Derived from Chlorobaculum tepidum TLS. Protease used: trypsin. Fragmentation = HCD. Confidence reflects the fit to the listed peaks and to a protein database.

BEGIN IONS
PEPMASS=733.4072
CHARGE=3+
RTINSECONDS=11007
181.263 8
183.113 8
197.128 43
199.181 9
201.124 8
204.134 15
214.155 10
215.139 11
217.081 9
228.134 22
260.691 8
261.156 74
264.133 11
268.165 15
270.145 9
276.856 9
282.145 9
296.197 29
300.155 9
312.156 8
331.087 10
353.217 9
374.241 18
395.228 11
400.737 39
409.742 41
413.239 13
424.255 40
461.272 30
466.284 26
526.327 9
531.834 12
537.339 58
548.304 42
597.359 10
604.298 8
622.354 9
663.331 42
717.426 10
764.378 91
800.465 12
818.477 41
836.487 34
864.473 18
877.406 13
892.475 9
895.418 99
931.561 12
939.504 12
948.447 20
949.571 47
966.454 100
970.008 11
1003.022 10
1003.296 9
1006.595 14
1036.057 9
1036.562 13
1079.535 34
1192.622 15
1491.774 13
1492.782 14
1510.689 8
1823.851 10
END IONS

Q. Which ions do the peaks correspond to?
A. internal-SI-H2O at 183.11, internal-PV at 197.13, internal-SI at 201.12, y2 at 204.13, internal-TL at 215.14, internal-TD at 217.08, internal-VQ at 228.13, y3 at 261.16, b3 at 268.17, internal-PTT-H2O at 282.15, internal-PVV at 296.20, internal-PTT at 300.16, y4 at 374.24, internal-LPTT at 413.24, internal-PVVQ at 424.26, y5 at 461.27, internal-PVVQL at 537.34, y6 at 548.30, internal-PTTLLA at 597.36, y7 at 663.33, y8 at 764.38, y9-H2O at 877.41, y9 at 895.42, y10-H2O at 948.45, y10 at 966.45, b10 at 1006.60, y11 at 1079.54, y12 at 1192.62, y15 at 1491.77, y15 13C at 1492.78

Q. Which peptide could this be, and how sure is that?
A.
* GIPVVQLPTTLLAMTDSSIGGK, confident

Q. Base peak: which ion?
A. Peak at m/z 966.454, assigned y10: the last 10 residues (AMTDSSIGGK), charge 1+.

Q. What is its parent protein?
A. 3-dehydroquinate synthase (aroB, Q8KCK9), residues 115 to 136.

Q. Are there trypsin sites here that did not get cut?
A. The peptide contains none.